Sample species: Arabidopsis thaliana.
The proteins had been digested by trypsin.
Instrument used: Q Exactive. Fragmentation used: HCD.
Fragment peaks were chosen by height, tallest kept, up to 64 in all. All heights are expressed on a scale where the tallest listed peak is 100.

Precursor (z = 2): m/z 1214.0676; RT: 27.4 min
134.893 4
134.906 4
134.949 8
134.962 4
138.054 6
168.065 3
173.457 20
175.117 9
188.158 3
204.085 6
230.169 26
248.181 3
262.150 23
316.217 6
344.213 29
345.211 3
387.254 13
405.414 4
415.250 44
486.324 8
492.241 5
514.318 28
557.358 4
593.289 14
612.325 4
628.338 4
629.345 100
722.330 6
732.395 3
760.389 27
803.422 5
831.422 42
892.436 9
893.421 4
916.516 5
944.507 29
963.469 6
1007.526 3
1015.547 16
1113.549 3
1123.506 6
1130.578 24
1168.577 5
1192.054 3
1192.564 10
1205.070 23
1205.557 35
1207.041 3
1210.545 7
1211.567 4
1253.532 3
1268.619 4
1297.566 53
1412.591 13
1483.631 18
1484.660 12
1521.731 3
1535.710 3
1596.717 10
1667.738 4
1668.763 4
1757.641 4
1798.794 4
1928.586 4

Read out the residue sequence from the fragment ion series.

Precursor: m/z 1214.0676; charge: 2+; neutral mass: 2426.121 Da.

Stepping through the y ions from the C-terminus, beginning from water plus a proton (19.018):
y1 175.117: +156.099 = R
y2 262.150: +87.033 = S
y4 492.241: +230.091 = possibly E + T, or M + V (order not shown)
y5 593.289: +101.048 = T
y6 722.330: +129.041 = E
y8 892.436: +170.106 = possibly A + V, or G + L/I (order not shown)
y9 963.469: +71.033 = A
y10 1123.506: +160.037 = C(+57.02)
y11 1210.545: +87.039 = S
y12 1297.566: +87.021 = S
y13 1412.591: +115.025 = D
y14 1483.631: +71.040 = A
y15 1596.717: +113.086 = L/I
y16 1667.738: +71.021 = A
y17 1798.794: +131.056 = M
Whole peptide (MH+) minus the last y ion: 628.33 = a gap, not read here

The b series goes from the N-terminus, and its starting value is a proton (1.007):
b1 344.213: +343.206 = N with the terminal +229.16
b2 415.250: +71.037 = A
b3 514.318: +99.068 = V
b4 629.345: +115.027 = D
b5 760.389: +131.044 = M
b6 831.422: +71.033 = A
b7 944.507: +113.085 = L/I
b8 1015.547: +71.040 = A
b9 1130.578: +115.031 = D
b ion 1535.710: +405.132 = a gap, not read here

So far the sequence reads (+229.16)-NAVDMALADSSC(+57.02)A<170.106>ET<230.091>SR, with masses in place of the unread parts. Each L may be isoleucine.

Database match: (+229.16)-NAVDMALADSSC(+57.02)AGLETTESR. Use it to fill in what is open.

Gap 170.106 -> GL (170.106)
Gap 230.091 -> TE (230.090)
Whole peptide: calculated 2426.126 Da, measured 2426.121.

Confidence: almost certain
Assignments: 175.117: y1 | 230.169: intact tag | 262.150: y2 | 316.217: a1 | 344.213: b1 | 387.254: a2 | 415.250: b2 | 486.324: a3 | 492.241: y4 | 514.318: b3 | 593.289: y5 | 612.325: b4-NH3 | 629.345: b4 | 722.330: y6 | 732.395: a5 | 760.389: b5 | 803.422: a6 | 831.422: b6 | 892.436: y8 | 916.516: a7 | 944.507: b7 | 963.469: y9 | 1015.547: b8 | 1113.549: b9-NH3 | 1123.506: y10 | 1130.578: b9 | 1205.070: precursor-H2O 2+ | 1205.557: precursor-NH3 2+ | 1210.545: y11 | 1297.566: y12 | 1412.591: y13 | 1483.631: y14 | 1535.710: b13 | 1596.717: y15 | 1667.738: y16 | 1798.794: y17